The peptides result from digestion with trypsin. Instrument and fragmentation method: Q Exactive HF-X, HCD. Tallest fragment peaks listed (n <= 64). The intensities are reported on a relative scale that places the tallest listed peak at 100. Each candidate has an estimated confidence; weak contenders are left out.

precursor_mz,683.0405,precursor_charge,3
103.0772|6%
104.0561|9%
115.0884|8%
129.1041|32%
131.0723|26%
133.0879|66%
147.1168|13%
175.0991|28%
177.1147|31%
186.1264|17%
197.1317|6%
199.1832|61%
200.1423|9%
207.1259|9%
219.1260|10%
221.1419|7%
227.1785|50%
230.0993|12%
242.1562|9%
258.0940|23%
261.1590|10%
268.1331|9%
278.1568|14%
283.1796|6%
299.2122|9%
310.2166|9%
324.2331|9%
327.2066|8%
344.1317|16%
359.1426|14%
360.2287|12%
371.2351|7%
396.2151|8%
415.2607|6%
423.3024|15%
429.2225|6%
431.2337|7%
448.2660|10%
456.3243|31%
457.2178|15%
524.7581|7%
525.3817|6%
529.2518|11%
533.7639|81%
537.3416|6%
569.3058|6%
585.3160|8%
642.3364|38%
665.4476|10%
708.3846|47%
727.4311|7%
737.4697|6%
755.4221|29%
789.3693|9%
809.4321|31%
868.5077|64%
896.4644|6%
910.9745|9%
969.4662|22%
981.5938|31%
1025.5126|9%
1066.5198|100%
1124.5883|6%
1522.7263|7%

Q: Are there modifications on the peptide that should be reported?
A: Yes, list carbamidomethylation on C11.

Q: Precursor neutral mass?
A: 2046.100 Da, from (m/z − 1.00728) × 3.

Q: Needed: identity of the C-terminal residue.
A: K, lysine.

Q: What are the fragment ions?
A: imm M at 104.06, y1-H2O at 129.10, y1 at 147.12, int GK at 186.13, a2 at 199.18, b2 at 227.18, int PC(cam)-CO at 230.10, int PC(cam) at 258.09, y2 at 278.16, int GKP at 283.18, int IGK at 299.21, int PDM at 344.13, int PC(cam)T at 359.14, b7-H2O++ at 360.23, y7-H2O++ at 396.22, y4-NH3 at 431.23, y4 at 448.27, int PDMI at 457.22, y9-H2O++ at 524.76, b5 at 525.38, y9++ at 533.76, y6 at 708.38, b7 at 737.47, y7 at 809.43, b8 at 868.51, y16++ at 910.97, y8 at 969.47, b9 at 981.59, y9 at 1066.52, y13 at 1522.73

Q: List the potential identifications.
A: LLIGKPDMIPC(cam)TPYGIMK (0.99)

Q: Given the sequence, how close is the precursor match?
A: Using the theoretical m/z of 683.0311, one obtains an error of +13.7 ppm.

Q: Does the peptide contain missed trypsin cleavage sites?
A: No site was missed.

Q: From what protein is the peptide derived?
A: Bifunctional protein FolD (folD, A0A2R8A1L9, Carnobacterium divergens), residues 130 to 147.

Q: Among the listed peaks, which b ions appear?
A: b2, b5, b7, b8 and b9.